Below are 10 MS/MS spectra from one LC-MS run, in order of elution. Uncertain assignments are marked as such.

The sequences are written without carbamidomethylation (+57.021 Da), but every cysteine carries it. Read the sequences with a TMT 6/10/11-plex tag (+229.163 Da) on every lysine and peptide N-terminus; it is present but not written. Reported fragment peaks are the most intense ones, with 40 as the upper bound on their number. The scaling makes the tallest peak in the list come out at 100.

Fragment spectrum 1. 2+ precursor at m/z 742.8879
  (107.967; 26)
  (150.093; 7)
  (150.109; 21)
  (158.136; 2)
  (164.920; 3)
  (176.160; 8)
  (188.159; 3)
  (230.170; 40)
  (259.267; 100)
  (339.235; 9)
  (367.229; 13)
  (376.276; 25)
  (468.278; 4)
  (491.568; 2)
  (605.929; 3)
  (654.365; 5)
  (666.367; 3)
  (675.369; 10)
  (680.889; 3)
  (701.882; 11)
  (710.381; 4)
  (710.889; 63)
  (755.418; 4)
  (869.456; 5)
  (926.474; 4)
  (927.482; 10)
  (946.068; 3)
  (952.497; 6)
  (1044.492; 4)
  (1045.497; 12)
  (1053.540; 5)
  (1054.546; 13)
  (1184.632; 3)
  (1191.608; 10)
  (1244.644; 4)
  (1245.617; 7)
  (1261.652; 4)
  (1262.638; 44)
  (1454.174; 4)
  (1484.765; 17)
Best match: HTM(+15.99)NTYDK with an M+1 precursor
Estimated probability: 0.90
Fragment matches: parent-CH4SO^2 isotope at 710.89 | whole tag at 230.17 | y1 at 376.28 | b1 at 367.23 | y7-CH4SO isotope at 1054.55 | b7-CH4SO isotope at 1045.50 | a1 at 339.24 | y6-CH4SO at 952.50 | y3 at 654.37 | y5 at 869.46 | y7-CH4SO at 1053.54 | b2 at 468.28 | y4 at 755.42 | b7-CH4SO at 1044.49 | parent-CH4SO^2 at 710.38

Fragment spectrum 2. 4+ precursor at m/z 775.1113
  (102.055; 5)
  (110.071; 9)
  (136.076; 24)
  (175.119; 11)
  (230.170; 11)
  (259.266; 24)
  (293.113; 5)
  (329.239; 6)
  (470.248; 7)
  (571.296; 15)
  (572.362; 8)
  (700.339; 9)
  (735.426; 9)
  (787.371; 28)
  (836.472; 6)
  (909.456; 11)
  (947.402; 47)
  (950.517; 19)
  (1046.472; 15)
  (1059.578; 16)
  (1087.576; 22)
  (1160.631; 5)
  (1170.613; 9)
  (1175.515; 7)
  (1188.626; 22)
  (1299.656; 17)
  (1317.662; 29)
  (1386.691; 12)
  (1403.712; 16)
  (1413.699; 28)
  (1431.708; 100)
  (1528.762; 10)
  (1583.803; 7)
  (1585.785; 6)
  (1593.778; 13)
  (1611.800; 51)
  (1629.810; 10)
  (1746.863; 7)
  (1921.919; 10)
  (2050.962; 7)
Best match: VVSGYTGGHTENPTYEEVCSETTGHR with an M+1 precursor
Estimated probability: 0.99
Fragment matches: b12 at 1431.71 | b14-H2O at 1611.80 | y8 at 947.40 | b11 at 1317.66 | y7 at 787.37 | b12-H2O at 1413.70 | imm. Y at 136.08 | b10 at 1188.63 | b9 at 1087.58 | b8 at 950.52 | b11-H2O at 1299.66 | a9 at 1059.58 | a12 at 1403.71 | y5 at 571.30 | y9 at 1046.47 | y1 at 175.12 | whole tag at 230.17 | b14 at 1629.81 | b16 at 1921.92 | b13 at 1528.76 | b5 at 735.43 | imm. H at 110.07 | y6 at 700.34 | b10-H2O at 1170.61 | b4 at 572.36 | y4 at 470.25 | b17 at 2050.96 | y10 at 1175.52 | b6 at 836.47 | b1 at 329.24 | a10 at 1160.63 | int. YE at 293.11 | imm. E at 102.06

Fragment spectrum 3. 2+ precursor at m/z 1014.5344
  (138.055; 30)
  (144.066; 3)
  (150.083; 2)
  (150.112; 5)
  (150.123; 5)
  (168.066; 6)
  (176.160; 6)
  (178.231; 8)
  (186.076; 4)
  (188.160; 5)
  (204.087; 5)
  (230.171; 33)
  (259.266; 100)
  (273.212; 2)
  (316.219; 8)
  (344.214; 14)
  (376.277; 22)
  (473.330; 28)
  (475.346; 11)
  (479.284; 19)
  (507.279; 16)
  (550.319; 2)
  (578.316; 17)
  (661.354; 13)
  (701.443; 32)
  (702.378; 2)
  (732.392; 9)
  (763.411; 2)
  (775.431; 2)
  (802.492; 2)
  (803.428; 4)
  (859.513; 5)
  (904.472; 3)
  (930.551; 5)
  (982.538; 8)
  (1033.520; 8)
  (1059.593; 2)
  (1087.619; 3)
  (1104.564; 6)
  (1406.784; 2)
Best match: NYAM(+15.99)AATEAGTPEVK with an M+1 precursor
Estimated probability: 0.99
Fragment matches: whole tag at 230.17 | y4 at 701.44 | y1 at 376.28 | a2 at 479.28 | b3 at 578.32 | b2 at 507.28 | b1 at 344.21 | b4-CH4SO at 661.35 | y2 at 475.35 | b5-CH4SO at 732.39 | a1 at 316.22 | b8-CH4SO at 1033.52 | b9-CH4SO at 1104.56 | y7 at 930.55 | y6 at 859.51 | b6-CH4SO at 803.43 | b7-CH4SO at 904.47 | y8 at 1059.59 | a3 at 550.32 | y5 at 802.49

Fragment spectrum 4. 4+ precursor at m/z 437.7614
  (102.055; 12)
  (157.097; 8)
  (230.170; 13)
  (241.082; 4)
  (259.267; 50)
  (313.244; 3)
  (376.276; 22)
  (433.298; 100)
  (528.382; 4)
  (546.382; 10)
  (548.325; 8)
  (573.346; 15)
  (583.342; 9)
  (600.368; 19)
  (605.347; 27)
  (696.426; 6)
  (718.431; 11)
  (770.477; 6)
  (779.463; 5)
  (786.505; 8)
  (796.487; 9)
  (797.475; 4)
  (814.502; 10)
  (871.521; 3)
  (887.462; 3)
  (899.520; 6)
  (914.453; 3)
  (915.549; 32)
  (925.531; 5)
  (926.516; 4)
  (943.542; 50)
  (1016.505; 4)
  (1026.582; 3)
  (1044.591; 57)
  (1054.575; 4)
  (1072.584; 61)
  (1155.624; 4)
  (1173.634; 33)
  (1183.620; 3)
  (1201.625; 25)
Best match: VRDLTEEELGK with an M+1 precursor
Estimated probability: 0.90
Fragment matches: y2 at 433.30 | b7 at 1072.58 | a7 at 1044.59 | b6 at 943.54 | a8 at 1173.63 | a6 at 915.55 | b8 at 1201.63 | y1 at 376.28 | b3 at 600.37 | whole tag at 230.17 | imm. E at 102.06 | b5 at 814.50 | y3 at 546.38 | b3-NH3 at 583.34 | b5-H2O at 796.49 | a5 at 786.51 | b4-NH3 at 696.43 | b6-H2O at 925.53 | b5-NH3 at 797.48 | b7-H2O at 1054.58 | b6-NH3 at 926.52 | b8-H2O at 1183.62

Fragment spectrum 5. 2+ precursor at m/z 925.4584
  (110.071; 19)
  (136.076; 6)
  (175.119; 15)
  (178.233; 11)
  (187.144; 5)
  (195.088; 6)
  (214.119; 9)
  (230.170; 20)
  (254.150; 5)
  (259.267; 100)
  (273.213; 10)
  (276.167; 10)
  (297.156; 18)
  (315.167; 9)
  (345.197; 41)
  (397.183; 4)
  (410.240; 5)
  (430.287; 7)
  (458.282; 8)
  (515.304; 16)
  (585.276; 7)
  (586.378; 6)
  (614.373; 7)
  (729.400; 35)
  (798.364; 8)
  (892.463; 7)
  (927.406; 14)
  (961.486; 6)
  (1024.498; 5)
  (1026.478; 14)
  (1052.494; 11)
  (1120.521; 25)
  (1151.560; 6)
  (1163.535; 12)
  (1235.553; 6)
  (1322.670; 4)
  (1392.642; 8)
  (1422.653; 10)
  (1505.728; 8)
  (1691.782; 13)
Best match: DLGVDYCVIGHSER with an M+1 precursor
Estimated probability: 0.99
Fragment matches: b1 at 345.20 | b5 at 729.40 | y9 at 1120.52 | whole tag at 230.17 | imm. H at 110.07 | b3 at 515.30 | y1 at 175.12 | b7 at 1052.49 | b2 at 458.28 | b6 at 892.46 | a2 at 430.29 | y5 at 585.28 | b4 at 614.37 | b8 at 1151.56 | int. GH at 195.09 | imm. Y at 136.08 | a4 at 586.38 | y10 at 1235.55 | a7 at 1024.50

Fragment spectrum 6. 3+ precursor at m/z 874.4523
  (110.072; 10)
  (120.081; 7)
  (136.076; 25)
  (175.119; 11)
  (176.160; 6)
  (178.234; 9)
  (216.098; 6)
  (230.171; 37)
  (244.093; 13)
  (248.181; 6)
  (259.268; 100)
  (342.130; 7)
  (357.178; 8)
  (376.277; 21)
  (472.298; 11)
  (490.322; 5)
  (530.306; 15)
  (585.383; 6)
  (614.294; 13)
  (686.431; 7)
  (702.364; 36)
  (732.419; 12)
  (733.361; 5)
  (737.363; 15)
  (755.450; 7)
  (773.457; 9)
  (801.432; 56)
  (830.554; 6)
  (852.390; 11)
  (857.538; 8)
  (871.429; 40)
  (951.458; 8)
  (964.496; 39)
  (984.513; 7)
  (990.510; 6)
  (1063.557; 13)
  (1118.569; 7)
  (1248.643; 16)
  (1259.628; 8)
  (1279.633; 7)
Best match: NTQEVYVQGLSTSLPEDVQQR with an M+1 precursor
Estimated probability: 0.99
Fragment matches: b5 at 801.43 | y7 at 871.43 | b6 at 964.50 | whole tag at 230.17 | b4 at 702.36 | imm. Y at 136.08 | b9 at 1248.64 | y4 at 530.31 | b7 at 1063.56 | y1 at 175.12 | y11 at 1259.63 | int. QEV at 357.18 | y8 at 984.51 | int. PED at 342.13

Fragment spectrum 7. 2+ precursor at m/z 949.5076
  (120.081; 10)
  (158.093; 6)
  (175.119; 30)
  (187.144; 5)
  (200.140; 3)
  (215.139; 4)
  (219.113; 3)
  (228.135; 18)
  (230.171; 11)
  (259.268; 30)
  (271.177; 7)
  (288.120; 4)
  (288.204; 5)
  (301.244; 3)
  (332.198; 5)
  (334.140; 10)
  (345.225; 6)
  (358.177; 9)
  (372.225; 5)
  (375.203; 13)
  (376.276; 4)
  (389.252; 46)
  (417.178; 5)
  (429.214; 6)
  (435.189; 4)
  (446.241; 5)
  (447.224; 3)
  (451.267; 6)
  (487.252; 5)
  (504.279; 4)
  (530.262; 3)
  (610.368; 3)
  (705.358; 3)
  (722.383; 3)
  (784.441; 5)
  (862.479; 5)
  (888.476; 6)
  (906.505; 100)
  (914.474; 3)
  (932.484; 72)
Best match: GAAGGEEAALFAGNLYR with an M+2 precursor
Estimated probability: 0.35
Competing matches: another sequence or form (0.65)
Fragment matches: y1 at 175.12 | whole tag at 230.17 | imm. F at 120.08 | y3 at 451.27 | y1-NH3 at 158.09 | y9-NH3^2 at 504.28

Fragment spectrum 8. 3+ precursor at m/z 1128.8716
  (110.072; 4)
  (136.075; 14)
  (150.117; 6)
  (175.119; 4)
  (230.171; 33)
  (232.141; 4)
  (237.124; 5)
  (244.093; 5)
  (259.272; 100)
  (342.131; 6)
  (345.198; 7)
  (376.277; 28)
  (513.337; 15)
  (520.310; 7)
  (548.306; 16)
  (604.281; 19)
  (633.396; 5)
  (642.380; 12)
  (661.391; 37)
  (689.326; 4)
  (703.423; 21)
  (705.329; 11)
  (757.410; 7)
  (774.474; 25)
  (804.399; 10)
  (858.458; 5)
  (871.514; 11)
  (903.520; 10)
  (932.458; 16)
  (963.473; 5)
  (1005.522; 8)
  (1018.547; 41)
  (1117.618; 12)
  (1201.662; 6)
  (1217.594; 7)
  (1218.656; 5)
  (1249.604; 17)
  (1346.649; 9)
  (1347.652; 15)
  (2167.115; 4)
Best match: GGGFLIEDVTYDQM(+15.99)YTPEDFTDEHK with an M+3 precursor
Estimated probability: 0.98
Fragment matches: b8 at 1018.55 | b5 at 661.39 | whole tag at 230.17 | y1 at 376.28 | b6 at 774.47 | y8 at 1249.60 | b4 at 548.31 | y9 isotope at 1347.65 | y2 at 513.34 | imm. Y at 136.08 | b9 at 1117.62 | y3 at 642.38 | b7 at 903.52 | y9 at 1346.65 | y6 at 1005.52 | y4 at 757.41 | a4 at 520.31 | int. PED at 342.13 | y5 at 858.46 | a5 at 633.40 | b10 at 1218.66 | int. DQ at 244.09 | imm. H at 110.07

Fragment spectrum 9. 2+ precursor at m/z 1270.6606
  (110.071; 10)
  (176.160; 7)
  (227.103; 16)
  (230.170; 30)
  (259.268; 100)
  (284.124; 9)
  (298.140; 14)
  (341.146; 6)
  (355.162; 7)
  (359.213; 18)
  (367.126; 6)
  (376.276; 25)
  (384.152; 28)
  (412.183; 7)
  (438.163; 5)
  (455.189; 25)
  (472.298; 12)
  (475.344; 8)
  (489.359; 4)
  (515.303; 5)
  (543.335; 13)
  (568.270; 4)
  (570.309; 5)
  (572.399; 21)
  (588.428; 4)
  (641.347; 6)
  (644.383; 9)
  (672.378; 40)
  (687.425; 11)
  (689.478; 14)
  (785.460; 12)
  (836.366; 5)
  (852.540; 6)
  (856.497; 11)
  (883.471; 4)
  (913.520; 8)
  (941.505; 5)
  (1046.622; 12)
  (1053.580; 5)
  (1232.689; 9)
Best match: ELAEIAGVDAEEYGLN(+0.98)M(+15.99)LK
Estimated probability: 0.70
Competing matches: ELAEIAGVDAEEYGLNM(+15.99)LK with an M+1 precursor (0.15)
Either deamidation, or the instrument picked a heavier isotope.
Fragment matches (top candidate): b4 at 672.38 | whole tag at 230.17 | y1 at 376.28 | y3-CH4SO at 572.40 | b1 at 359.21 | b3 at 543.34 | b5 at 785.46 | b2 at 472.30 | b6 at 856.50 | y4-CH4SO at 687.43 | a4 at 644.38 | b7 at 913.52 | y2 at 489.36

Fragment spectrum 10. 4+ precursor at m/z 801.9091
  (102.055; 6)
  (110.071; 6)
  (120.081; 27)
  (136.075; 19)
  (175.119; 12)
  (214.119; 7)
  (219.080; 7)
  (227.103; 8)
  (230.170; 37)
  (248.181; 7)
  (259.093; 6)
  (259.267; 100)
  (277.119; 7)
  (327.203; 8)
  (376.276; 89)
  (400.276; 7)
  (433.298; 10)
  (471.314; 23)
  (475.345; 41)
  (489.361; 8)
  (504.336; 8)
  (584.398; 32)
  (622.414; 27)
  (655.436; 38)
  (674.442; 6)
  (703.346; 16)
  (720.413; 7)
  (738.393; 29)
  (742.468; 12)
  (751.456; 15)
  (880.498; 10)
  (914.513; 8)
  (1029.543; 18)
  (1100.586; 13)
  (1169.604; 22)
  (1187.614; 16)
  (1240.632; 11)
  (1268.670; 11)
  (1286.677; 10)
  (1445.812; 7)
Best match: GIAIASGN(+0.98)DASVAM(+15.99)AEFISGSEEEFVK
Estimated probability: 0.98
Mass error: +3.8 ppm
Fragment matches: y1 at 376.28 | y2 at 475.35 | b5 at 655.44 | whole tag at 230.17 | b4 at 584.40 | y3 at 622.41 | imm. F at 120.08 | b3 at 471.31 | b11-H2O at 1169.60 | b9 at 1029.54 | b11 at 1187.61 | y4 at 751.46 | b10 at 1100.59 | b6 at 742.47 | y9 at 1240.63 | b12-H2O at 1268.67 | y5 at 880.50 | b12 at 1286.68 | b8 at 914.51 | b2 at 400.28 | int. AM(+15.99) at 219.08 | int. EF at 277.12 | imm. E at 102.06 | int. EE at 259.09

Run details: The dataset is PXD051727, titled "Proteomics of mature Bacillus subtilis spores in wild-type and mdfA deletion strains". This sample is of Bacillus subtilis PY79 origin. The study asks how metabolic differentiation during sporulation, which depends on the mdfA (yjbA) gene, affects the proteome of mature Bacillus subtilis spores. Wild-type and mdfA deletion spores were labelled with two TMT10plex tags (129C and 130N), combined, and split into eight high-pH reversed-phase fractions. Sample details: strain: PY79; material: mature spores; extract: high pH reversed-phase peptide fraction; fraction: 2. The digest was prepared with trypsin. Instrument | Orbitrap Fusion.